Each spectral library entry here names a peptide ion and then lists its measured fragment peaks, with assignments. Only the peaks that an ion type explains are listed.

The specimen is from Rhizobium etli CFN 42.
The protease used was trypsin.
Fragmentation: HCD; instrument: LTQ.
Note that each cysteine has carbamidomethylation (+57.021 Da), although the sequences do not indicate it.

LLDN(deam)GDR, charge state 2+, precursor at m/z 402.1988
[112.087, 27] (R-NH3 immonium);[158.093, 76] (y1-NH3);[175.119, 494] (y1)
[199.181, 747] (a2);[201.124, 30] (int LD-CO);[227.176, 121] (b2)
[229.120, 27] (int LD);[273.120, 32] (y2-NH3);[330.141, 32] (y3-NH3)
[347.168, 549] (y3);[444.186, 53] (y4-H2O);[445.168, 79] (y4-NH3)
[462.195, 674] (y4);[559.212, 61] (y5-H2O);[560.194, 78] (y5-NH3)
[577.222, 999] (y5);[690.307, 344] (y6)
Confidence in the match: 99%

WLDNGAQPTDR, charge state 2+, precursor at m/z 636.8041
[159.092, 290] (W immonium);[175.120, 253] (y1);[201.124, 520] (int LD-CO)
[229.119, 180] (int LD);[272.177, 525] (a2);[300.172, 112] (b2)
[415.198, 53] (b3);[471.223, 40] (y4-NH3);[488.248, 471] (y4)
[512.216, 35] (b4-NH3);[569.237, 72] (b5-NH3);[599.278, 48] (y5-NH3)
[616.306, 138] (y5);[640.272, 45] (b6-NH3);[687.343, 118] (y6)
[744.366, 241] (y7);[841.384, 35] (y8-NH3);[858.409, 265] (y8)
[955.428, 34] (y9-H2O);[956.410, 112] (y9-NH3);[973.436, 999] (y9)
[1069.501, 44] (y10-NH3);[1086.521, 268] (y10)
Confidence in the match: 99%